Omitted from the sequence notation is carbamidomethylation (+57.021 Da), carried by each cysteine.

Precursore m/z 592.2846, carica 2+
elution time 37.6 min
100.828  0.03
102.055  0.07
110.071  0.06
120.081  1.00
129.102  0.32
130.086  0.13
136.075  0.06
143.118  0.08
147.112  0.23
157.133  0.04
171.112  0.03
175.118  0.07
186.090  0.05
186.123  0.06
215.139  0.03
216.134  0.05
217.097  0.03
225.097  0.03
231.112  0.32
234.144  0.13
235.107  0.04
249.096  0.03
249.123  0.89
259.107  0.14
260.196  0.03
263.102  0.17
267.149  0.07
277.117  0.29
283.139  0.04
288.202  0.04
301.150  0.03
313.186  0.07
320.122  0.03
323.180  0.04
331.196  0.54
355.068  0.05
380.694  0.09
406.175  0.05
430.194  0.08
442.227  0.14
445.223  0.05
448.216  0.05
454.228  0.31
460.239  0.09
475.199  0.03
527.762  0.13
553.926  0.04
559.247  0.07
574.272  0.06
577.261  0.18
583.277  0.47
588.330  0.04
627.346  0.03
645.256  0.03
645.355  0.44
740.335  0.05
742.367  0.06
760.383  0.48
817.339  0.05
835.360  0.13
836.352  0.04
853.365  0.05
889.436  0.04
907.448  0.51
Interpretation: EFFDGKEPSK
P(correct): 0.99
Formula: C54H78N12O18
Calculated mass: 1182.5557 Da
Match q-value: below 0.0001
Source protein: Uncharacterized protein (AXG93_4324s1140, A0A176VZV9)
Location: 378-387
Precursor neutral mass: 1182.555 Da
Annotated peaks: y_1 147.112, y_2 234.144, y_3 331.196, y_4 460.239, y_5 588.330, y_6 645.355, y_6 2+ 323.180, y_7 760.383, y_7 2+ 380.694, y_8 907.448, y_8 2+ 454.228, y_9 2+ 527.762, b_2 277.117, b_7 853.365, y_1-H2O 129.102, y_1-NH3 130.086, y_2-H2O 216.134, y_3-H2O 313.186, y_4-H2O 442.227, y_6-H2O 627.346, y_7-H2O 742.367, y_8-H2O 889.436, y_8-H2O 2+ 445.223, b_2-H2O 259.107, b_3-H2O 406.175, b_7-H2O 835.360, a_1 102.055, a_2 249.123, p-H2O 2+ 583.277, int GK 186.123, int FD-CO 235.107, int FD 263.102, int DGK 301.150, int FDG 320.122, int DGKE 430.194, int FDGK 448.216, immonium F 120.081

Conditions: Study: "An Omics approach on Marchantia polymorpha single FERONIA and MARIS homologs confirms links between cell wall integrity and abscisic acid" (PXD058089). The biological material was derived from Marchantia polymorpha. Experimental condition: run type: fraction series; material: thallus with rhizoids; pooled conditions: Tak-1, Tak-2, Mpfer-1, Mpmri-1; extract: strong cation exchange fractionation; fraction: SCX fraction 8. The digesting enzyme was trypsin. For these measurements the instrument was Q Exactive Plus and fragmentation was done by HCD.